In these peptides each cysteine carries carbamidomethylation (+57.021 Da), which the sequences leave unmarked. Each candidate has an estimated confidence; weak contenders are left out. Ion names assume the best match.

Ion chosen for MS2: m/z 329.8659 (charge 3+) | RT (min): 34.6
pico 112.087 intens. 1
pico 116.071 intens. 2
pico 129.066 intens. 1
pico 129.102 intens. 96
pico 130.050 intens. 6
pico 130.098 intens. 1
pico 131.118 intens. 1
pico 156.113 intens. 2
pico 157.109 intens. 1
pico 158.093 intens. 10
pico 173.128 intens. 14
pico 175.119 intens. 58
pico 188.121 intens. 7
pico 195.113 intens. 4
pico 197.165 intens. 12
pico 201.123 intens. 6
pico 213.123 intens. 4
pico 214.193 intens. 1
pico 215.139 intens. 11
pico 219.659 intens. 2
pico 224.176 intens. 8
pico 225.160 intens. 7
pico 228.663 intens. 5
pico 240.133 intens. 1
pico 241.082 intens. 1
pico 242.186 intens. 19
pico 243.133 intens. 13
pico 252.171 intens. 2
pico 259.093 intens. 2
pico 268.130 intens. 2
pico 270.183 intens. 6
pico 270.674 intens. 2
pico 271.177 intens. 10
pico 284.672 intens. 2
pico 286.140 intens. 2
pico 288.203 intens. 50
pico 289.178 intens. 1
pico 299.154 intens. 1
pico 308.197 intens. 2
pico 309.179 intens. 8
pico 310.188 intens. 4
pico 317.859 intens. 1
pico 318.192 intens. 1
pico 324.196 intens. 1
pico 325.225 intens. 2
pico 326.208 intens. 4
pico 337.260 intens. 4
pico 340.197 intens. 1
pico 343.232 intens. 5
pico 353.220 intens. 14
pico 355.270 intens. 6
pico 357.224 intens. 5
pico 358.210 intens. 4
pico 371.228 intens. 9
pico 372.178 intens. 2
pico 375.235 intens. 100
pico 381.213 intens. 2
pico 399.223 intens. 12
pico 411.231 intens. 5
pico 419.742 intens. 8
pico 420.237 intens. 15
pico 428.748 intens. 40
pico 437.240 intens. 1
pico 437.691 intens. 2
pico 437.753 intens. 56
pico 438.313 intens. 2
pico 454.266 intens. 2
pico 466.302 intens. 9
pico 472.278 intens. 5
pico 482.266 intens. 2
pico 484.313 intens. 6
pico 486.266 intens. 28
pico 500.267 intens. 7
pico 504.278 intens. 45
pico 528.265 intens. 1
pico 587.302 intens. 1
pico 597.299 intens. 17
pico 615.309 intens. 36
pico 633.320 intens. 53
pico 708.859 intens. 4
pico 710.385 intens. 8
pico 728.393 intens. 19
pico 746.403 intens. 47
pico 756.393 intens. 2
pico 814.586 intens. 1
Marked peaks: 175.12 y1 +R | 288.20 y2 +L | 375.24 y3 +S | 188.12 y3 2+ | 504.28 y4 +E | 633.32 y5 +E | 746.40 y6 +L | 437.75 y7 2+ +K | 242.19 b2 +LK | 355.27 b3 +L | 484.31 b4 +E | 157.11 y1-H2O | 158.09 y1-NH3 | 271.18 y2-NH3 | 357.22 y3-H2O | 358.21 y3-NH3 | 486.27 y4-H2O | 615.31 y5-H2O | 728.39 y6-H2O | 428.75 y7-H2O 2+ | 224.18 b2-H2O | 225.16 b2-NH3 | 337.26 b3-H2O | 466.30 b4-H2O | 214.19 a2 | 173.13 internal-SL-CO | 201.12 internal-SL | 215.14 internal-LE-CO | 241.08 internal-EE-H2O | 243.13 internal-LE | 259.09 internal-EE | 353.22 internal-KLE-H2O | 371.23 internal-KLE | 372.18 internal-LEE | 500.27 internal-KLEE | 112.09 imm R-NH3
Suggested sequence: LKLEESLR (very strong)
Mods: none | Elemental formula: C43H78N12O14 | Calculated monoisotopic mass: 986.5760 Da | Backbone bonds with an ion: 7 of 7 | From protein: ATP-sensitive inward rectifier potassium channel 10 (KCNJ10, P78508) | Species: Homo sapiens | Order not fixed by the main ion series: none

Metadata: Species of origin: Homo sapiens. Digestion of the proteins employed trypsin. The peptide ions were fragmented by HCD.